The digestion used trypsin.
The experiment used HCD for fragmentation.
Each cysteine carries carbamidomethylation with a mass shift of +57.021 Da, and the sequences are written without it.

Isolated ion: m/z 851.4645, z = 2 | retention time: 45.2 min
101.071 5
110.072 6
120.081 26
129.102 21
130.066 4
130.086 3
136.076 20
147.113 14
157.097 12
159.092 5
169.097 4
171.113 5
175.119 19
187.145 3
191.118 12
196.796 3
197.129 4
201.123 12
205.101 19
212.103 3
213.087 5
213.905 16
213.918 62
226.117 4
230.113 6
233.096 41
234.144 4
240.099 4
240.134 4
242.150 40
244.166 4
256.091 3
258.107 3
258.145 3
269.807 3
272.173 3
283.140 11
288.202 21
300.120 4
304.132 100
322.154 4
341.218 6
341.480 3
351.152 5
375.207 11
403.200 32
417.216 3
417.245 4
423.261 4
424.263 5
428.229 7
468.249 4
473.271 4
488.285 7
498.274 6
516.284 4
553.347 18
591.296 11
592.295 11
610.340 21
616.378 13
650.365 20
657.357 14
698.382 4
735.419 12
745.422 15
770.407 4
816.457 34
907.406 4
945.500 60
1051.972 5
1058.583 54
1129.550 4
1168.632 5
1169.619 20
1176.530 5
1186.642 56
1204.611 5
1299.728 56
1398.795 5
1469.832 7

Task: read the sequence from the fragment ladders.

From precursor m/z 851.4645 and charge 2+, the neutral mass comes to 1700.914 Da.

y fragments, read from the C-terminus, starting with one water and one proton (19.018):
y1 175.119: +156.101 = R
y2 288.202: +113.083 = L/I
y3 417.245: +129.043 = E
y4 488.285: +71.040 = A
y5 616.378: +128.093 = K
y6 745.422: +129.044 = E
y7 816.457: +71.035 = A
y8 945.500: +129.043 = E
y9 1058.583: +113.083 = L/I
y10 1186.642: +128.059 = Q
y11 1299.728: +113.086 = L/I
y12 1398.795: +99.067 = V
y13 1469.832: +71.037 = A
From the final y ion to the full peptide (MH+): 232.09 = a gap that could be M + T

The b-ion series, read from the N-terminus, with a start of 1.007 (one proton):
b2 233.096: +232.089 = a gap that could be M + T
b3 304.132: +71.036 = A
b4 403.200: +99.068 = V
b5 516.284: +113.084 = L/I

What the steps support is {232.089}AVLQLEAEKAELR; they leave the rest open. I and L are not distinguished.

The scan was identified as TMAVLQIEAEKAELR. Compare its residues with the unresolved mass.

- TM: calculated 232.088, observed 232.089
Total: 1700.913 Da calculated, 1700.914 Da from the precursor.

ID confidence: 99%
Peak identities:
- Q immonium, 101.071
- internal AV, 171.113
- y(1), 175.119
- a(2), 205.101
- b(2), 233.096
- internal EK-18, 240.134
- internal LQ, 242.150
- internal EK, 258.145
- y(2), 288.202
- b(3), 304.132
- internal VLQ, 341.218
- a(4), 375.207
- b(4), 403.200
- y(3), 417.245
- y(4), 488.285
- b(5)-18, 498.274
- b(5), 516.284
- y(5), 616.378
- y(11)^2+, 650.365
- y(13)^2+, 735.419
- y(6), 745.422
- y(7), 816.457
- y(8), 945.500
- y(9), 1058.583
- y(10)-18, 1168.632
- y(10)-17, 1169.619
- y(10), 1186.642
- y(11), 1299.728
- y(12), 1398.795
- y(13), 1469.832